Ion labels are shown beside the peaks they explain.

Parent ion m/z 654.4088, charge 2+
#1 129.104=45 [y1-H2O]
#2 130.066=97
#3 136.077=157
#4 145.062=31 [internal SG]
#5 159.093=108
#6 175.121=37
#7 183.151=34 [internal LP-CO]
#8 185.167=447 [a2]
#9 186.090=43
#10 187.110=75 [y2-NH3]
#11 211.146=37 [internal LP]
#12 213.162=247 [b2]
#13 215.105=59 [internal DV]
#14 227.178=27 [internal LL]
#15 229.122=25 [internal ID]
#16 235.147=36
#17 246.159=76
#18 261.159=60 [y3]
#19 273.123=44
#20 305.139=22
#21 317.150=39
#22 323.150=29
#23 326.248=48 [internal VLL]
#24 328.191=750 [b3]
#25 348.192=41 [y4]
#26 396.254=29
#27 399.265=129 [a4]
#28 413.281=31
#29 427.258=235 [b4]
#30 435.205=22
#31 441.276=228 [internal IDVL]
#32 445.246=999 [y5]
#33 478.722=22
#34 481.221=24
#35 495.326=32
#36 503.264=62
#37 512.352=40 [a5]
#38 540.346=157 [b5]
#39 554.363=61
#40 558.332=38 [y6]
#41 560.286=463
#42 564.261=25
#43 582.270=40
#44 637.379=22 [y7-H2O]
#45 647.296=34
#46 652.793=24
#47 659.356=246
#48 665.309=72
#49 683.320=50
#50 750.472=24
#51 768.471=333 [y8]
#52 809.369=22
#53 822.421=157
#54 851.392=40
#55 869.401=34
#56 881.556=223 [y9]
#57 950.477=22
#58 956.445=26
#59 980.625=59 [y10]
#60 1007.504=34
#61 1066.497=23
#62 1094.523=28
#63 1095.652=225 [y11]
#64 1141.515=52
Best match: VIDVLLPIPSGGK
Probability: 0.99
PTMs: none
Monoisotopic mass: 1306.7860 Da
Backbone bonds with an ion: 8 of 12
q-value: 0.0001
Measured neutral mass: 1306.803 Da
Likely co-fragmented peptide: NAHSATTWSGQYVGGAEAR (3+), giving 175.121 = y1; 186.090 = b2; 246.159 = y2; 323.150 = b3; 481.221 = b5; 503.264 = y5; 560.286 = y6; 582.270 = b6; 659.356 = y7; 683.320 = b7; 822.421 = y8; 869.401 = b8; 950.477 = y9; 1007.504 = y10; 1141.515 = b11

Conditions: The enzyme used for digestion was trypsin. The mass spectrometer used was Orbitrap Fusion, with HCD as the fragmentation method.